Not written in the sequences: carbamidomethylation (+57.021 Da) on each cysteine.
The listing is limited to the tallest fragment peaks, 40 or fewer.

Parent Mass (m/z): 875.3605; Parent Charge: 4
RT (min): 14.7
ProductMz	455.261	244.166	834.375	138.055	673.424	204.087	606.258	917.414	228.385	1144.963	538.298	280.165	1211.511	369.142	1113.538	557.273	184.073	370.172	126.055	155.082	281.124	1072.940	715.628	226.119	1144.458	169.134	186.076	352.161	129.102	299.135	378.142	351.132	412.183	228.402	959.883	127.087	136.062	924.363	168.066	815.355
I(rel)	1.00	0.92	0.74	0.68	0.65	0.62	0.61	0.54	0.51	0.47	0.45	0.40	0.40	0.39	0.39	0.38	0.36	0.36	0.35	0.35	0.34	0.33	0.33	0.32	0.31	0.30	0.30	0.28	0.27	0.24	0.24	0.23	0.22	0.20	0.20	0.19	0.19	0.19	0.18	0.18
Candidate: SGPGAAN[Deamidated]GNHDGHDDAKNQENEAPVT[Phospho]PT[Phospho]TPNPK [30%] / SGPGAANGNHDGHDDAKNQENEAPVT[Phospho]PTT[Phospho]PNPK isolated at M+1 [5%] / SGPGAANGNHDGHDDAKN[Deamidated]QENEAPVT[Phospho]PT[Phospho]TPNPK [5%] / SGPGAANGNHDGHDDAKNQEN[Deamidated]EAPVT[Phospho]PT[Phospho]TPNPK [5%]
Measured neutral mass: 3497.413 Da
Fragment ions, taking the likeliest candidate:
  244.166 y2 +PK
  455.261 y4 +PN
  834.375 y7 +PT[Phospho]T
  1211.511 y10 +PVT[Phospho]
  606.258 y10^2+
  299.135 b4
  370.172 b5 +A
  1144.458 b23^2+
  129.102 y1-H2O
  538.298 y5-H2O
  917.414 y8-H3PO4
  1113.538 y10-H3PO4
  557.273 y10-H3PO4^2+
  281.124 b4-H2O
  352.161 b5-H2O
  127.087 internal GP-CO
  155.082 internal GP
  226.119 internal PGA
  378.142 internal PVT[Phospho]
  412.183 internal NEAP
  1144.963 b23^2+ M+1

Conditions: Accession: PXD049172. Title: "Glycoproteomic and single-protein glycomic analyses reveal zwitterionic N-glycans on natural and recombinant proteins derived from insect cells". The study's record names Spodoptera frugiperda and Trichoplusia ni. Conditions of this sample: strain: Sf9; material: whole cell lysate; medium: IPL-41 medium without additives; time: 4 days; extract: tryptic glycopeptides, IP-HILIC enriched; fraction: IP-HILIC fraction 35. Proteins were subjected to digestion with trypsin. The experiment used Orbitrap Exploris 480 as its mass spectrometer.